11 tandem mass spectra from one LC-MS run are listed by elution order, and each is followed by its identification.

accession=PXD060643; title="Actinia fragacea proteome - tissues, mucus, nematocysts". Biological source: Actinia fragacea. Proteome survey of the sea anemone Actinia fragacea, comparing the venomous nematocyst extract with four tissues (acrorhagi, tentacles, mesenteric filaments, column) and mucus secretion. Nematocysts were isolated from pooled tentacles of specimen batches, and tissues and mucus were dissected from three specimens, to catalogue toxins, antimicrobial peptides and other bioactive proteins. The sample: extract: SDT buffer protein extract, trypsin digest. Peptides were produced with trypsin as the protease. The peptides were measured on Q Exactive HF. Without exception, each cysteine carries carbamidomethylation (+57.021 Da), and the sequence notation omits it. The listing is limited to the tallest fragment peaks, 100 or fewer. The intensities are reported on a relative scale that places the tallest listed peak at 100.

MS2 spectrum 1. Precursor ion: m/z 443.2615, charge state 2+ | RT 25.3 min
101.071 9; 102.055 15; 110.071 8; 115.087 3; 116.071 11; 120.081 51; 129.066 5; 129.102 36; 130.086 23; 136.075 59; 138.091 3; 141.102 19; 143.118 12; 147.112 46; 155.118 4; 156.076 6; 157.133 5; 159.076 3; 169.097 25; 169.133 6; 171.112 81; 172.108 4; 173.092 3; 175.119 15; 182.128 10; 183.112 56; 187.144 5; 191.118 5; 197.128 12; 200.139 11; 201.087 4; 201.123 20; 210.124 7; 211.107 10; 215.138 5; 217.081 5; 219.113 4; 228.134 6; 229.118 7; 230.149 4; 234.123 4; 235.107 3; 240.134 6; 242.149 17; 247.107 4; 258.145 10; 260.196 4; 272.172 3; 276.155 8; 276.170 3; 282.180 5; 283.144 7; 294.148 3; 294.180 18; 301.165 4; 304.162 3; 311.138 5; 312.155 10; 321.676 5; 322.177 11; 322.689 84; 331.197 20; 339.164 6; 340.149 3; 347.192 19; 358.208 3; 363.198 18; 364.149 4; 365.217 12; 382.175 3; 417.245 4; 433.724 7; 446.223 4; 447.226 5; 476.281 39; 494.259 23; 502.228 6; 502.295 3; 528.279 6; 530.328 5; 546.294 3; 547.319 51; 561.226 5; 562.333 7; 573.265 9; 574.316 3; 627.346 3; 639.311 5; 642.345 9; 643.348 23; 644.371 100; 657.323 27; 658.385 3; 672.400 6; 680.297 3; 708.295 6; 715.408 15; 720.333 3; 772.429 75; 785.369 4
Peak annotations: y_1 at 175.119, y_3 at 363.198, y_4 at 476.281, y_5 at 547.319, y_6 at 644.371, y_6++ at 322.689, y_7 at 715.408, y_7++ at 358.208, y_8 at 772.429, b_2 at 171.112, b_3 at 242.149, y_6-NH3 at 627.346, a_2 at 143.118, int APA at 240.134, int PAL at 282.180
Best match: IGAPALTSR (high, 99%)

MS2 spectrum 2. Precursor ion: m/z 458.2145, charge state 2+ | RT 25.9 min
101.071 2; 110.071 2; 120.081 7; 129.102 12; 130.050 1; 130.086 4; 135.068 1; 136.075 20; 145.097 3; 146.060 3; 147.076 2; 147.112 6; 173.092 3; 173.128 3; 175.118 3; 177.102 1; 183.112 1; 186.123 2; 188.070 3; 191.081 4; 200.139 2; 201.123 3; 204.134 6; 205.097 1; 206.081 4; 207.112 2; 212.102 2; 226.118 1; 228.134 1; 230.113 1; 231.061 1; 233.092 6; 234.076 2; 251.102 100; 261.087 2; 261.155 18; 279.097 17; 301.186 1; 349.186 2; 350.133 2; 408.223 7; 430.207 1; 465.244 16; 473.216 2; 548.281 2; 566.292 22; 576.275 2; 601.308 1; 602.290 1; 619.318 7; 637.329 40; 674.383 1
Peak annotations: y_1 at 147.112, y_2 at 204.134, y_3 at 261.155, y_4 at 408.223, y_5 at 465.244, y_6 at 566.292, y_7 at 637.329, b_2 at 279.097, b_3 at 350.133, y_1-H2O at 129.102, y_1-NH3 at 130.086, y_2-H2O at 186.123, y_6-H2O at 548.281, y_7-H2O at 619.318, b_2-H2O at 261.087, a_2 at 251.102, int AT-CO at 145.097, int AT at 173.092, int GF-CO at 177.102, int GF at 205.097, int ATG-H2O at 212.102, int ATG at 230.113, F immonium at 120.081, Y immonium at 136.075
Best match: DYATGFGGK (high, 99%)

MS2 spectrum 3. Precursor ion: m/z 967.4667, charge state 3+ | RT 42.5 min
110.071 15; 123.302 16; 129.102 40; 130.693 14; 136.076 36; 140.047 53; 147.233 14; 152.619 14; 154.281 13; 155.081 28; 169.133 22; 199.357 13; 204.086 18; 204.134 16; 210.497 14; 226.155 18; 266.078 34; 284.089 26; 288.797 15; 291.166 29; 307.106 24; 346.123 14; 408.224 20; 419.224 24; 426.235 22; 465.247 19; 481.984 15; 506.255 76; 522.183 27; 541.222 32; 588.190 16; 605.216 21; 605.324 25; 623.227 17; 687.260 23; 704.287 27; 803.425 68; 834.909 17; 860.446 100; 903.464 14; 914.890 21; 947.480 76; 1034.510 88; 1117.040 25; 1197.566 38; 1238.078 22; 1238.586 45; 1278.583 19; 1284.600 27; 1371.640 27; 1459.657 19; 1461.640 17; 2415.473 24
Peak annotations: y_2 at 204.134, y_3 at 291.166, y_5 at 419.224, y_6 at 506.255, y_7 at 605.324, y_9 at 803.425, y_10 at 860.446, y_11 at 947.480, y_12 at 1034.510, y_13 at 1197.566, y_14 at 1284.600, y_15 at 1371.640, y_26++ at 1238.078, b_5 at 426.235, y_1-H2O at 129.102, b_2-H2O at 155.081, b_5-H2O at 408.224, b_6-H2O at 465.247, int KP at 226.155, Y immonium at 136.076, y_26++ isotope at 1238.586
Best match: ATGPVGADFKPLSSNSSSYSSGPTVSGASGK (fairly high, 90%)

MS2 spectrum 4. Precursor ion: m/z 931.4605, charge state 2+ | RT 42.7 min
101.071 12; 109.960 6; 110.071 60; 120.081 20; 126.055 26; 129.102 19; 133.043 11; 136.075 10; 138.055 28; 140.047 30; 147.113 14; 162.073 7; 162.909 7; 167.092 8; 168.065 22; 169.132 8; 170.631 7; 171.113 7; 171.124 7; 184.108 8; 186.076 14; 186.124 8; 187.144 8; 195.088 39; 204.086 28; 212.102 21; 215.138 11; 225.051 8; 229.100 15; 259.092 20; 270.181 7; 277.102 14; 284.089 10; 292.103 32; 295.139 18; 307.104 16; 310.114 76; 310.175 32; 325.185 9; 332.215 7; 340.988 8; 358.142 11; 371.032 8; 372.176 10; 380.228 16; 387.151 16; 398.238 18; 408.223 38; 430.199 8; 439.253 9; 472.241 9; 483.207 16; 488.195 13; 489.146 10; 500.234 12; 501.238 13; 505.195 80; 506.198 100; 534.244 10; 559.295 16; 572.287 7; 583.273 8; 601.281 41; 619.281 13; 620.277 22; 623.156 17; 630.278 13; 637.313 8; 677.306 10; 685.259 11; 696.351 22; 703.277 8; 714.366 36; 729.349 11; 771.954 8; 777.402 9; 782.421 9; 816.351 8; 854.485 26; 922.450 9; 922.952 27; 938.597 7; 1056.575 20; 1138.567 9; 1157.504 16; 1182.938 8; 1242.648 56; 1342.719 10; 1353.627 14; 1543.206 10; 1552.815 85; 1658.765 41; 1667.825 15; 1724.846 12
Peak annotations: y_4 at 559.295, y_7 at 854.485, y_9 at 1056.575, y_11 at 1242.648, y_14 at 1552.815, y_15 at 1667.825, y_16 at 1724.846, b_2 at 195.088, b_3 at 310.114, b_6 at 620.277, b_7 at 677.306, b_3-H2O at 292.103, a_2 at 167.092, precursor-H2O++ at 922.450, precursor-NH3++ at 922.952, H immonium at 110.071
Best match: HGDPNVGETTPVVTWPR (high, 99%)

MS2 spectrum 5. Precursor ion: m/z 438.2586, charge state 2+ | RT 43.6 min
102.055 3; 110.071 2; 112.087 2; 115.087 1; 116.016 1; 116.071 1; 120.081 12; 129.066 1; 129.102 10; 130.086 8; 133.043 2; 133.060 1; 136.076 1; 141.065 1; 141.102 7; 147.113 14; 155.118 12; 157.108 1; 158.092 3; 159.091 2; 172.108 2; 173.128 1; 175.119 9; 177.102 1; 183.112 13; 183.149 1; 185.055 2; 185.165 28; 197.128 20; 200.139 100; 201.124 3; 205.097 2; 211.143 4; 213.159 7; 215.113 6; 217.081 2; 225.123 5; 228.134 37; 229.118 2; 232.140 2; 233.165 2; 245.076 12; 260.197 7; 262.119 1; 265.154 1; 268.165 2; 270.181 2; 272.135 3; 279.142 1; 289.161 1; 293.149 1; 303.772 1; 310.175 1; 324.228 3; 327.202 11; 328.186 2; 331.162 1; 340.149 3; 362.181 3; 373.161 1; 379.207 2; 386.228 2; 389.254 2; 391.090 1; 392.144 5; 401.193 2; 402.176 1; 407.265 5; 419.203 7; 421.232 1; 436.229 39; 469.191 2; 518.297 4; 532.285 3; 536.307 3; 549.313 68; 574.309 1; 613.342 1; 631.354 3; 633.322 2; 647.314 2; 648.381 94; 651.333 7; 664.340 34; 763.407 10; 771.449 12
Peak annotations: y_1 at 175.119, y_2 at 232.140, y_3 at 379.207, y_4 at 436.229, y_5 at 549.313, y_6 at 648.381, b_2 at 228.134, b_3 at 327.202, y_1-H2O at 157.108, y_1-NH3 at 158.092, y_2-NH3 at 215.113, y_3-NH3 at 362.181, y_4-NH3 at 419.203, y_5-NH3 at 532.285, y_6-NH3 at 631.354, b_3-NH3 at 310.175, a_2 at 200.139, int GF-CO at 177.102, int IV-CO at 185.165, int GF at 205.097, int IV at 213.159, int GFG at 262.119, int VIG at 270.181, R-NH3 immonium at 112.087, F immonium at 120.081
Best match: NIVIGFGR (high, 99%)

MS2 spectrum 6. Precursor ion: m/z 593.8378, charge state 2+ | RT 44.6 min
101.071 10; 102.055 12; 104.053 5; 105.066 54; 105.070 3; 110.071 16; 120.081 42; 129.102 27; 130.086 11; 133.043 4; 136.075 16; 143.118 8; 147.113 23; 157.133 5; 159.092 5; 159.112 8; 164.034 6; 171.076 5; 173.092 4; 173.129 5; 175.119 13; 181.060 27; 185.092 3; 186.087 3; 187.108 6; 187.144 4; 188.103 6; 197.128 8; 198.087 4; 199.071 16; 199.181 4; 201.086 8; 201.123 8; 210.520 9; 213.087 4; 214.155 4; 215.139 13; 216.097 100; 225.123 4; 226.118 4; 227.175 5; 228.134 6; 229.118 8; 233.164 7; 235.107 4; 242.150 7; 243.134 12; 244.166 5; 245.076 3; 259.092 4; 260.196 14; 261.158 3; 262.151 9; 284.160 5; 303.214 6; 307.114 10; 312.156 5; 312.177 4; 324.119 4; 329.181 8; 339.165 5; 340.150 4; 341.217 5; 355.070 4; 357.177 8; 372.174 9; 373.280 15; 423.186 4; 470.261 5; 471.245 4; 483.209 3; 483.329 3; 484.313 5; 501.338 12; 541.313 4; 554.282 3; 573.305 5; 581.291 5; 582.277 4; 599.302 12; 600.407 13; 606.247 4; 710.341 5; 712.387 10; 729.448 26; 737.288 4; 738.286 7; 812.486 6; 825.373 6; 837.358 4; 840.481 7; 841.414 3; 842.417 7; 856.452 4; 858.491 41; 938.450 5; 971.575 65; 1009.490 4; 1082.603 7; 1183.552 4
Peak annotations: y_1 at 147.113, y_2 at 260.196, y_3 at 373.280, y_4 at 501.338, y_5 at 600.407, y_6 at 729.448, y_7 at 858.491, y_8 at 971.575, b_2 at 216.097, b_3 at 329.181, y_1-H2O at 129.102, y_1-NH3 at 130.086, y_4-H2O at 483.329, y_4-NH3 at 484.313, y_7-H2O at 840.481, y_9-NH3 at 1082.603, y_9-H2O++ at 541.313, b_2-H2O at 198.087, b_2-NH3 at 199.071, b_3-NH3 at 312.156, a_2 at 188.103, int EVQ-H2O at 339.165, int VQL at 341.217, int EVQ at 357.177, int LEE at 372.174, int EVQL at 470.261, int LEEV at 471.245, Q immonium at 101.071, E immonium at 102.055
Best match: SQLEEVQLLK (high, 99%)

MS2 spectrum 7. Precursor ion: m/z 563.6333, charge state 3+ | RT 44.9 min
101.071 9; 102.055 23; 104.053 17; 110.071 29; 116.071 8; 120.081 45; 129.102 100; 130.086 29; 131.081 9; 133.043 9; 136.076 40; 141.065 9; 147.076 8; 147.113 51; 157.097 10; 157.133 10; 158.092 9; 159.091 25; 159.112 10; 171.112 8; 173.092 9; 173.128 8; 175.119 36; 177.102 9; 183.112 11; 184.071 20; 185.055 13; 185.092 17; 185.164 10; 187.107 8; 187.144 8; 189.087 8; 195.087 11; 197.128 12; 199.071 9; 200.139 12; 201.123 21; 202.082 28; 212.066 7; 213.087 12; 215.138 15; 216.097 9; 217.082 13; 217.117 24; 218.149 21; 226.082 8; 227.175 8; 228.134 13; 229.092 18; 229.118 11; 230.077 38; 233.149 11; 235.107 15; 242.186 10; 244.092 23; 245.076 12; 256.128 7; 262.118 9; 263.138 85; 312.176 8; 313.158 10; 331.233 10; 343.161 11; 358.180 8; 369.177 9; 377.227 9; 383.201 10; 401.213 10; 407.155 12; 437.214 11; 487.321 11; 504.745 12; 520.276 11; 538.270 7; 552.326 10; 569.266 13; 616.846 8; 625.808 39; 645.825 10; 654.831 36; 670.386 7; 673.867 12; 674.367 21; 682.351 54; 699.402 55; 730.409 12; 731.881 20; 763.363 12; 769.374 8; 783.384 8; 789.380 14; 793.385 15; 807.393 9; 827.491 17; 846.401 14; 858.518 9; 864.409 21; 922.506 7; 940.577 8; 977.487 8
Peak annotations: y_1 at 147.113, y_2 at 218.149, y_3 at 331.233, y_5 at 487.321, y_7 at 699.402, y_8 at 827.491, y_9 at 940.577, y_10++ at 552.326, y_11++ at 616.846, y_12++ at 673.867, y_13++ at 730.409, b_2 at 230.077, b_3 at 343.161, y_1-H2O at 129.102, y_1-NH3 at 130.086, y_2-H2O at 200.139, y_2-NH3 at 201.123, b_2-H2O at 212.066, a_2 at 202.082, int PDGV at 369.177, int NEY at 407.155, E immonium at 102.055, Y immonium at 136.076
Best match: NDINEYLKPDGVIAK (high, 99%)

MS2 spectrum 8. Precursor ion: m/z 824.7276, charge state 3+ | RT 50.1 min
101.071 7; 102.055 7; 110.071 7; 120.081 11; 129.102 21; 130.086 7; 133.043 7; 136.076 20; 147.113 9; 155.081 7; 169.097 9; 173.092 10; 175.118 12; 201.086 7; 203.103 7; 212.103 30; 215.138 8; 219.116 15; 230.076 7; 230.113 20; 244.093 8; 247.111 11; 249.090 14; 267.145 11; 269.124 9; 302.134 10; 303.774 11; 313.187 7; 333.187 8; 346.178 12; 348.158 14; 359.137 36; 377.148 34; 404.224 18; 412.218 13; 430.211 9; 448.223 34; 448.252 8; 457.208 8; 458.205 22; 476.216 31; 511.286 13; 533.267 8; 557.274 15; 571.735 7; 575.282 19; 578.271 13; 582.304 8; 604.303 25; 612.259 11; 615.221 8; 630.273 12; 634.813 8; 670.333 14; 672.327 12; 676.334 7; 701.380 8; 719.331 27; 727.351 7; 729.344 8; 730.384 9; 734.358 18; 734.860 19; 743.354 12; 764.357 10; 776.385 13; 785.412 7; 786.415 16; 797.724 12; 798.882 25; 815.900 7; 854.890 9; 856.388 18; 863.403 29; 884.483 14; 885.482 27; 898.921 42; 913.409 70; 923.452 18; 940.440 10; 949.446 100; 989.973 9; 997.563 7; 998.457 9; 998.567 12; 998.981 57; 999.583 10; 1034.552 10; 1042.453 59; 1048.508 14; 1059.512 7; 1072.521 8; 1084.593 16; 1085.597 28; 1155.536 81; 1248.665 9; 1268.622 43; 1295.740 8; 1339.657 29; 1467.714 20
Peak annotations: y_1 at 175.118, y_3 at 333.187, y_4 at 404.224, y_5 at 533.267, y_6 at 604.303, y_7 at 719.331, y_8 at 856.388, y_9 at 913.409, y_9++ at 457.208, y_10 at 1042.453, y_11 at 1155.536, y_11++ at 578.271, y_12 at 1268.622, y_12++ at 634.813, y_13 at 1339.657, y_13++ at 670.333, y_15 at 1467.714, y_15++ at 734.358, y_16++ at 798.882, y_17++ at 863.403, y_18++ at 898.921, y_19++ at 949.446, y_20++ at 998.981, y_21++ at 1048.508, b_3 at 230.113, b_4 at 377.148, b_5 at 476.216, b_6 at 575.282, b_7 at 676.334, y_17-NH3++ at 854.890, y_19-H2O++ at 940.440, y_20-H2O++ at 989.973, b_3-H2O at 212.103, b_4-H2O at 359.137, b_5-CH4SO at 412.218, b_5-H2O at 458.205, b_6-CH4SO at 511.286, b_6-H2O at 557.274, a_2 at 101.071, a_5 at 448.223, int TA-H2O at 155.081, int TA at 173.092, int AE at 201.086, int M[Oxidation]V-CO at 219.116, int M[Oxidation]V at 247.111, int TM[Oxidation] at 249.090, int TAE at 302.134, int GAAL at 313.187, int M[Oxidation]VV at 346.178, int TM[Oxidation]V at 348.158, E immonium at 102.055, H immonium at 110.071, y_15++ isotope at 734.860
Best match: AGTM[Oxidation]VVTAEEGAALLEGHDAEAGTR (high, 99%)

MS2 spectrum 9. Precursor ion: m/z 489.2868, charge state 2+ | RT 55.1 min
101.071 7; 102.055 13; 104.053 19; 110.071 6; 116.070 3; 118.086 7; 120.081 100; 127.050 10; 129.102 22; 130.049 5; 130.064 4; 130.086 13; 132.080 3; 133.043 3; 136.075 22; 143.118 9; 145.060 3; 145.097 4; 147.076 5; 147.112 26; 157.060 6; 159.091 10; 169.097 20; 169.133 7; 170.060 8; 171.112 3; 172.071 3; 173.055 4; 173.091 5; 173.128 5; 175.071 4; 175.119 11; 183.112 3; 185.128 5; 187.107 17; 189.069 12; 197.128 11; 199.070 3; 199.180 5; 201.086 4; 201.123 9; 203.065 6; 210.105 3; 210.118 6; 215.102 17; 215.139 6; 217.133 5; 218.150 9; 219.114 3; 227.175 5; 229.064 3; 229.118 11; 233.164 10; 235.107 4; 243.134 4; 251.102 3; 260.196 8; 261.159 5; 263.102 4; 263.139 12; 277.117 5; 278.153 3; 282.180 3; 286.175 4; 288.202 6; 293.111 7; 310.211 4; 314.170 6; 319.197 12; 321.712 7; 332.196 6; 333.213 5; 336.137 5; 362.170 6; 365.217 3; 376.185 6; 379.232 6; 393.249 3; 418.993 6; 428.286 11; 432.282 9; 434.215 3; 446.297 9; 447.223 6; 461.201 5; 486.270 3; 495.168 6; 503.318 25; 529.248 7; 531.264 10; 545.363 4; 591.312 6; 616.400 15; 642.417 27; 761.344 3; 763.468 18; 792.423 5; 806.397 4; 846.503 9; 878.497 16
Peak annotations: y_1 at 147.112, y_2 at 218.150, y_3 at 319.197, y_4 at 432.282, y_5 at 503.318, y_6 at 616.400, y_7 at 763.468, y_8 at 878.497, b_2 at 215.102, b_3 at 362.170, y_1-H2O at 129.102, y_1-NH3 at 130.086, y_2-NH3 at 201.123, a_2 at 187.107, int ALT at 286.175, int FLA at 332.196, int DFL at 376.185, int DFLA at 447.223, F immonium at 120.081
Best match: VDFLALTAK (high, 99%)

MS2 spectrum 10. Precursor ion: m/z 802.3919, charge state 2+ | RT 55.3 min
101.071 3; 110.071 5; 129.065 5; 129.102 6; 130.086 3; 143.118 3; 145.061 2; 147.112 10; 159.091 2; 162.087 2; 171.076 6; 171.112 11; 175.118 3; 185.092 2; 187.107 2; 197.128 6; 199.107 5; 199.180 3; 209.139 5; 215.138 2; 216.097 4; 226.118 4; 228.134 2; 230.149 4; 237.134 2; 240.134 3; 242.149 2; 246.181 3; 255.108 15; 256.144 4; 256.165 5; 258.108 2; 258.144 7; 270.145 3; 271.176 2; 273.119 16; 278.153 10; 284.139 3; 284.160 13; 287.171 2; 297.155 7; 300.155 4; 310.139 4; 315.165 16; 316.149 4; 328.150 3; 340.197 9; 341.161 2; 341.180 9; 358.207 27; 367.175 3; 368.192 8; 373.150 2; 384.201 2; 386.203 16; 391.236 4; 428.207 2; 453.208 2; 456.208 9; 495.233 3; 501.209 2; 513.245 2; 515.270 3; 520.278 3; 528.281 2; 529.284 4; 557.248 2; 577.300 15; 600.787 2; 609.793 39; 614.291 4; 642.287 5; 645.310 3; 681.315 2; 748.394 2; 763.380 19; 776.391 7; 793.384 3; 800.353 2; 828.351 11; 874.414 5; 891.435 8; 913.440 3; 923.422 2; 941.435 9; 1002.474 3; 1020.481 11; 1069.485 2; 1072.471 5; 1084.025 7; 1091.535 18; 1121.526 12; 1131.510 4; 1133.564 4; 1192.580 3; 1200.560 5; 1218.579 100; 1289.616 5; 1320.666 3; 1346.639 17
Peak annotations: y_1 at 147.112, y_2 at 278.153, y_3 at 391.236, y_4 at 520.278, y_5 at 577.300, y_6 at 763.380, y_7 at 891.435, y_8 at 1020.481, y_9 at 1121.526, y_10 at 1218.579, y_10++ at 609.793, y_11 at 1289.616, y_11++ at 645.310, y_12 at 1346.639, b_2 at 145.061, b_3 at 258.144, b_4 at 315.165, b_5 at 386.203, y_1-H2O at 129.102, y_1-NH3 at 130.086, y_7-NH3 at 874.414, y_8-H2O at 1002.474, y_10-H2O at 1200.560, y_10-H2O++ at 600.787, b_3-H2O at 240.134, b_4-H2O at 297.155, b_5-H2O at 368.192, a_3 at 230.149, a_4 at 287.171, a_5 at 358.207, precursor-H2O++ at 793.384, int GA at 129.065, int GI-CO at 143.118, int GI at 171.112, int PT at 199.107, int GAP at 226.118, int GIG at 228.134, int IGA at 242.149, int EQ at 258.108, int APT at 270.145, int GEI at 300.155, int PTE-H2O at 310.139, int PTE at 328.150, int WGE at 373.150, int PTEQ at 456.208, int EQWG at 501.209, int PTEQW at 642.287, Q immonium at 101.071, W immonium at 159.091
Best match: SGIGAPTEQWGEIMK (high, 99%)

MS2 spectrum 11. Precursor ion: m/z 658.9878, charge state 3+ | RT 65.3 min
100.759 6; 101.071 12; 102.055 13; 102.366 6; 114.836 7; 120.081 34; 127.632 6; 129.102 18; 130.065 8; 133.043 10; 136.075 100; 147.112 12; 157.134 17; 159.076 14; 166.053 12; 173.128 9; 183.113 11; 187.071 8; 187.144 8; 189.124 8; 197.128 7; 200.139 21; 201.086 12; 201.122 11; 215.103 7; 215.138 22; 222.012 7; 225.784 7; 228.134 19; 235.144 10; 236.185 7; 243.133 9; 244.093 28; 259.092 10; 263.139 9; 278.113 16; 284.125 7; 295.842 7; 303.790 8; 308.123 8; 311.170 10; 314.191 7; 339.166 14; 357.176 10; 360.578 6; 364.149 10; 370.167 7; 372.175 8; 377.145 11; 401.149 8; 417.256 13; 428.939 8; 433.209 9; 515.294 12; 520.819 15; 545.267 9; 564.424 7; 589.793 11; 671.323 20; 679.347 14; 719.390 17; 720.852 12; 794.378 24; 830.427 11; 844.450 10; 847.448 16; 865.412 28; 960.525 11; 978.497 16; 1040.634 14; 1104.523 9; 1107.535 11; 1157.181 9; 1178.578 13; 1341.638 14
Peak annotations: y_3 at 417.256, y_5 at 679.347, y_6 at 794.378, y_7 at 865.412, y_7++ at 433.209, y_8 at 978.497, y_9 at 1107.535, y_10 at 1178.578, y_10++ at 589.793, y_11 at 1341.638, y_11++ at 671.323, y_12++ at 720.852, b_3 at 308.123, y_9-H2O++ at 545.267, int YAE at 364.149, E immonium at 102.055, F immonium at 120.081, Y immonium at 136.075
Best match: SGYNIVYAELADFDKNR (high, 99%)